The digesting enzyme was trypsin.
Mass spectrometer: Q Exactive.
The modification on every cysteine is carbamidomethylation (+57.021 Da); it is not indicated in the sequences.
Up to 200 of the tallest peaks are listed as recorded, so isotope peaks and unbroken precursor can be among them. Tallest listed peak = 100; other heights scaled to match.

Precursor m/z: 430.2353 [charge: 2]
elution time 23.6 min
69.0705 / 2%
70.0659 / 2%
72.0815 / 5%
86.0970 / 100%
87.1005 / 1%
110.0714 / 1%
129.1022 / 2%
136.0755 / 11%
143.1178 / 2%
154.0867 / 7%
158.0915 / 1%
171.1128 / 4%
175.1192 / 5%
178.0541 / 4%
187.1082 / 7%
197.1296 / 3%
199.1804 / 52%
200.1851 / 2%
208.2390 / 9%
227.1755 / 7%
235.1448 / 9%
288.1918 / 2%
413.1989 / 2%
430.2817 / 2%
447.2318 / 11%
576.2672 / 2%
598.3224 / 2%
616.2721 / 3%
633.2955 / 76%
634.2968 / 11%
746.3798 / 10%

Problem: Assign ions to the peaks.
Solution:
175.1192,y1 +R
447.2318,y4 +ANS
633.2955,y6 +GE
746.3798,y7 +I
227.1755,b2 +II
598.3224,b6
158.0915,y1-NH3
616.2721,y6-NH3
199.1804,a2
143.1178,internal-IG-CO
171.1128,internal-IG
86.0970,imm(L/I)
87.1005,imm(L/I) isotope
200.1851,a2 isotope
634.2968,y6 isotope

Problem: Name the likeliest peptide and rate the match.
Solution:
* IIGEANSR, very strong, 99%

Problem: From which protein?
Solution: Protein translocase subunit SecA (secA, A0A9R0NSB5), residues 716 to 723.

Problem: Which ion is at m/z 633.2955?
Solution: Peak at m/z 633.2955, assigned y6: the last 6 residues (GEANSR), charge 1+.

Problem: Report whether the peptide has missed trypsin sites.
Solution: Missed sites: 0.

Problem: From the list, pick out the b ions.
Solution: b2 and b6.